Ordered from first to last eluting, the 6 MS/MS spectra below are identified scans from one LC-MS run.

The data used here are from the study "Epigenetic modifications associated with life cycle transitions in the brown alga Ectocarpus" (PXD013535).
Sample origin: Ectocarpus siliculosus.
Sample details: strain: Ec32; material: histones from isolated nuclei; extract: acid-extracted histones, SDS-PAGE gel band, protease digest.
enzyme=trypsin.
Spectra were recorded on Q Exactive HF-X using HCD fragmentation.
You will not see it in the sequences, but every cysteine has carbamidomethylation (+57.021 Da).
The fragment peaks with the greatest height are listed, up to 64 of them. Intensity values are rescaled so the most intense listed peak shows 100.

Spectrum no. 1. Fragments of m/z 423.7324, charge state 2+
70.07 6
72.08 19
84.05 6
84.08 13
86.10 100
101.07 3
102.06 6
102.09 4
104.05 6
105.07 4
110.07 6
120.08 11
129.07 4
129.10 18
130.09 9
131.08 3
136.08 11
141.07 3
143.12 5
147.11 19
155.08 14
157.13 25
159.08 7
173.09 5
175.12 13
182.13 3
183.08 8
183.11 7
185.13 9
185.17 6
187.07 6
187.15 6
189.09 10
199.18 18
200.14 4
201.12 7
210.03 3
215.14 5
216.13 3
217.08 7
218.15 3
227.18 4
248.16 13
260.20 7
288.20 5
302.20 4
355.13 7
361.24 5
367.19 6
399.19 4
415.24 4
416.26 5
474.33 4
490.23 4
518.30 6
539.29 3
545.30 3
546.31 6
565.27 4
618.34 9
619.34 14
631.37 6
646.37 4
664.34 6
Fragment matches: y1 = 147.11; y2 = 248.16; y3 = 361.24; y4 = 474.33; y6 = 646.37; y1-H2O = 129.10; y1-NH3 = 130.09; b2-H2O = 183.08; b4-H2O = 355.13; a1 = 102.06; a2 = 173.09; immonium E-H2O = 84.05; immonium K-NH3 = 84.08; immonium L/I = 86.10
Possible peptides:
#1 EAGDLLTK	very high, 99%
Matched intensity: 39%
Bond coverage: 5 of 7
Protein: Uncharacterized protein (Esi_0255_0013, D7FTP6)
Taxon: Ectocarpus siliculosus

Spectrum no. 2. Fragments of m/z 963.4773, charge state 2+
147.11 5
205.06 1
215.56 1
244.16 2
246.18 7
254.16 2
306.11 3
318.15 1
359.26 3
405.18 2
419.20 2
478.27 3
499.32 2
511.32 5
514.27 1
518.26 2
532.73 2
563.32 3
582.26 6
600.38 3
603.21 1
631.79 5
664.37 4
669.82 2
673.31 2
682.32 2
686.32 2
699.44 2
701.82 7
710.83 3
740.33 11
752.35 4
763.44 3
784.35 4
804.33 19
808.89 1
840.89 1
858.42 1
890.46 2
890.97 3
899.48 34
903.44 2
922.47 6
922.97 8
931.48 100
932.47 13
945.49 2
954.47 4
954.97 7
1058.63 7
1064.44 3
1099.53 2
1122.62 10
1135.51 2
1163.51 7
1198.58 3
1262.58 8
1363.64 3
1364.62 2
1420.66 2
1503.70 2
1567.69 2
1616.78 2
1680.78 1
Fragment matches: y1 = 147.11; y2 = 246.18; y3 = 359.26; y5 = 563.32; y6 = 664.37; y7 = 763.44; y10 = 1122.62; b2 = 254.16; b7 = 804.33; b9 = 1064.44; b9 2+ = 532.73; b10 = 1163.51; b10 2+ = 582.26; b11 = 1262.58; b11 2+ = 631.79; b12 = 1363.64; b12 2+ = 682.32; b13 = 1420.66; b13 2+ = 710.83; b14 = 1567.69; b14 2+ = 784.35; b15 = 1680.78; b15 2+ = 840.89; y5-CH4SO = 499.32; y6-CH4SO = 600.38; y7-CH4SO = 699.44; y10-CH4SO = 1058.63; b7-CH4SO = 740.33; b11-CH4SO = 1198.58; b12-H2O 2+ = 673.31; b13-H2O 2+ = 701.82; b14-CH4SO = 1503.70; b15-CH4SO = 1616.78; parent-CH4SO 2+ = 931.48; parent-H2O 2+ = 954.47; parent-NH3 2+ = 954.97; int(TGM(ox)) = 306.11; int(GM(ox)I) = 318.15; int(VTGM(ox)) = 405.18; int(TGM(ox)I) = 419.20
Possible peptides:
#1 RPSSNM(ox)DPYVVTGM(ox)IVK	very high, 99%
Matched intensity: 72%
Bond coverage: 10 of 16

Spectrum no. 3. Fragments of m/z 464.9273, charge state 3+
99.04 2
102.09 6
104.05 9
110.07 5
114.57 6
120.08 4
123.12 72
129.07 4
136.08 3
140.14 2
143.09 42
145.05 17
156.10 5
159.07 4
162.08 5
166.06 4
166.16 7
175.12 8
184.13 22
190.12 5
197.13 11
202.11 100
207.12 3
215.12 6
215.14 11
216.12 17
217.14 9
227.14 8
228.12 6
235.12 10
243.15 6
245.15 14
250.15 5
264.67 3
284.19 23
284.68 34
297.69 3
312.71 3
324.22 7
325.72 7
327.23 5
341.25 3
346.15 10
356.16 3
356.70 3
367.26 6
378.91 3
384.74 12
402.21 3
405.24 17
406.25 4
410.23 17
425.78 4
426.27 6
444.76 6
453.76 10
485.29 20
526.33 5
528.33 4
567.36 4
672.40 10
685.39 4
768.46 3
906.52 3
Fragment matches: y1 = 175.12; y6 = 672.40; y7 2+ = 405.24; y8 = 906.52; y8 2+ = 453.76; y8-H2O 2+ = 444.76; b3-H2O = 356.16; a2 = 215.14; immonium M = 104.05; immonium H = 110.07
Possible peptides:
#1 EIMIPHGLVIDR	high, 90%
Matched intensity: 12%
Bond coverage: 4 of 11
Protein: Hypoxanthine phosphoribosyltransferase (Esi_0002_0301, D7FQD8)
Taxon: Ectocarpus siliculosus

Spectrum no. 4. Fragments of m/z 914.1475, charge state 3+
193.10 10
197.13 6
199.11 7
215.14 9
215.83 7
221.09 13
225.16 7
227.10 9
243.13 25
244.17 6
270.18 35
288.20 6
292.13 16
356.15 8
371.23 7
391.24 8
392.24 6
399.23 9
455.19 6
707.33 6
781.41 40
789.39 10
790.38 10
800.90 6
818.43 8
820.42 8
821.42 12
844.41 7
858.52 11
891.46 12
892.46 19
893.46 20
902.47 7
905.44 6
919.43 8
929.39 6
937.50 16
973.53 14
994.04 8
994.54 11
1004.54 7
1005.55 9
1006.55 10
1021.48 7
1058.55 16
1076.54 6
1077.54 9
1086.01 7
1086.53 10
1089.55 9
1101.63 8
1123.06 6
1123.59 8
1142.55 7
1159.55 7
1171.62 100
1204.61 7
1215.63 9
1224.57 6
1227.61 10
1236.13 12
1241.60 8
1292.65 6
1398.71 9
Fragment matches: y8 = 858.52; y9 = 973.53; y10 = 1101.63; y17 2+ = 937.50; y18 2+ = 994.04; y19 2+ = 1058.55; y20 2+ = 1123.06; y21 2+ = 1171.62; y22 2+ = 1236.13; y23 2+ = 1292.65; b3 = 270.18; b4 = 399.23; b15 2+ = 820.42; y7-H2O 2+ = 392.24; y22-NH3 2+ = 1227.61; a4 = 371.23; int(EPE) = 356.15; y18 2+ iso1 = 994.54
Possible peptides:
#1 GVLEPEELSEEDKALKDGLELAVTR	high, 90%
Matched intensity: 39%
Bond coverage: 10 of 24
Protein: RPN1 N-terminal domain-containing protein (Esi_0044_0001, D8LN95)
Taxon: Ectocarpus siliculosus

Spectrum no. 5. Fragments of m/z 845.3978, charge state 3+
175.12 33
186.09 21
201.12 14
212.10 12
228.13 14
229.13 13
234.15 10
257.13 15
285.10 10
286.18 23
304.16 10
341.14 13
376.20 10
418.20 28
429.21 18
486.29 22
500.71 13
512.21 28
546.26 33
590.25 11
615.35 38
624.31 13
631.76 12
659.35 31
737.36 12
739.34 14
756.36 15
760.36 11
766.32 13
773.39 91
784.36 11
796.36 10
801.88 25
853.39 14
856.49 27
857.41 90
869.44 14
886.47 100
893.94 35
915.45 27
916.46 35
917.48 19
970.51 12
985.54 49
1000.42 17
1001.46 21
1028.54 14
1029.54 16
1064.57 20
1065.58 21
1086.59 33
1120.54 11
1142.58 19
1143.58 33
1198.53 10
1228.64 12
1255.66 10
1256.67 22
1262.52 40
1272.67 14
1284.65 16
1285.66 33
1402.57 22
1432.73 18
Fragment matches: y1 = 175.12; y2 = 304.16; y3 = 418.20; y4 = 546.26; y5 = 659.35; y6 = 773.39; y7 = 886.47; y8 = 985.54; y9 = 1086.59; y10 = 1272.67; b5 = 624.31; b6 = 739.34; b7 = 853.39; b8 = 1000.42; b8 2+ = 500.71; b10 = 1262.52; b10 2+ = 631.76; y6-NH3 = 756.36; y7-NH3 = 869.44; b12-H2O 2+ = 766.32; int(TV) = 201.12; int(LN) = 228.13
Possible peptides:
#1 KGFQYDNM(ox)FDWTVLNLQNER	very high, 99%
Matched intensity: 42%
Bond coverage: 14 of 19
Protein: Casein kinase I (CK, D7FMN1)
Taxon: Ectocarpus siliculosus
Another precursor seems to contribute: TALFLNLANDPTIER (2+), giving b3 = 286.18; y5 = 615.35; y8 = 915.45; y9 = 1028.54; y10 = 1142.58; y11 = 1255.66

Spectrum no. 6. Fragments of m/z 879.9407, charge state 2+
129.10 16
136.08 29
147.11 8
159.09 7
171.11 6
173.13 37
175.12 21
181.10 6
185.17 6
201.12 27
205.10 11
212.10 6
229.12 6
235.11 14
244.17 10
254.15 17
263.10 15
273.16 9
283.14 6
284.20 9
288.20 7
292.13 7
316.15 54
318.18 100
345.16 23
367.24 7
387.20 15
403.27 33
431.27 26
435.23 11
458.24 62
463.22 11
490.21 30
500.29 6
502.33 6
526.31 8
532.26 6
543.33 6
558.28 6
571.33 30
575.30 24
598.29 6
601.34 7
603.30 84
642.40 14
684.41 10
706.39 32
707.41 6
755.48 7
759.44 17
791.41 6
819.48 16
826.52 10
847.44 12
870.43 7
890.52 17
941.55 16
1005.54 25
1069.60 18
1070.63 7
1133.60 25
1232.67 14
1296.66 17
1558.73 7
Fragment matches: y1 = 175.12; y2 = 288.20; y4 = 502.33; y6 = 706.39; y7 = 819.48; y8 = 890.52; y9 = 1005.54; y10 = 1133.60; y11 = 1296.66; b2 = 201.12; b3 = 316.15; b4 = 463.22; y6-CH4SO = 642.40; y7-CH4SO = 755.48; y8-CH4SO = 826.52; y9-CH4SO = 941.55; y10-CH4SO = 1069.60; y11-CH4SO = 1232.67; a2 = 173.13; a4 = 435.23; immonium Y = 136.08
Possible peptides:
#1 SIDFYQDALGM(ox)TLLR	very high, 99%
Matched intensity: 37%
Bond coverage: 11 of 14
Protein: VOC domain-containing protein (Esi_0215_0009, D7FRI2)
Taxon: Ectocarpus siliculosus